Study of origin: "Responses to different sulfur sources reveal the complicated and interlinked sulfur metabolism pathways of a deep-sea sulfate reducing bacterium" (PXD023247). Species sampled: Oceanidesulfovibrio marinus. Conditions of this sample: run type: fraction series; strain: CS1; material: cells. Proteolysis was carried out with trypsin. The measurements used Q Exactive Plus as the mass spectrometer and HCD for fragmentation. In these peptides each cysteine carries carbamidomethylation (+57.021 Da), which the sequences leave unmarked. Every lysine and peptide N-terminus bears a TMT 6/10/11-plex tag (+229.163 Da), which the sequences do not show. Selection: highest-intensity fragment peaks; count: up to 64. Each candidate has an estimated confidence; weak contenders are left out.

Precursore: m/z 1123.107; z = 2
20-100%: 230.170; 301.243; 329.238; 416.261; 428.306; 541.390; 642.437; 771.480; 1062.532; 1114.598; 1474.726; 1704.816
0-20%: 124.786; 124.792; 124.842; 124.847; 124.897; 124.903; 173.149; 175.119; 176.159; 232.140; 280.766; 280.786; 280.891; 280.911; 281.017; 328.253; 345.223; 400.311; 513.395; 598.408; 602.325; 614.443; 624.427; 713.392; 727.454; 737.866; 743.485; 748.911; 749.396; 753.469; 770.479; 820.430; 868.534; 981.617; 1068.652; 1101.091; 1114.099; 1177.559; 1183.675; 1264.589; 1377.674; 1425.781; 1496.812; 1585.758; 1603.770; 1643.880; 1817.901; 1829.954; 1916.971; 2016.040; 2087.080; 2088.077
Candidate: VVLTEPISDNQAFGEAIGR
Reliability: 0.99
Modified residues: only the fixed ones; Elemental formula: C96[13C]4H162N25[15N]O32; Monoisotopic mass: 2244.1953 Da; Matched intensity: 89%; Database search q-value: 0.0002; Measured neutral mass: 2244.199 Da; Residues whose order the peaks leave open: N10-Q11, G14-E15
Identified fragments:
175.119	y1
232.140	y2
345.223	y3
416.261	y4
602.325	y6
749.396	y7
820.430	y8
1062.532	y10
1177.559	y11
1264.589	y12
1377.674	y13
1474.726	y14
737.866	y14++
1603.770	y15
1704.816	y16
1817.901	y17
1916.971	y18
329.238	b1
428.306	b2
541.390	b3
642.437	b4
771.480	b5
868.534	b6
981.617	b7
1068.652	b8
1183.675	b9
1425.781	b11
1496.812	b12
1643.880	b13
1829.954	b15
1585.758	y15-H2O
624.427	b4-H2O
753.469	b5-H2O
301.243	a1
400.311	a2
513.395	a3
614.443	a4
743.485	a5
1114.099	p-H2O++
1114.598	p-NH3++
230.170	intact tag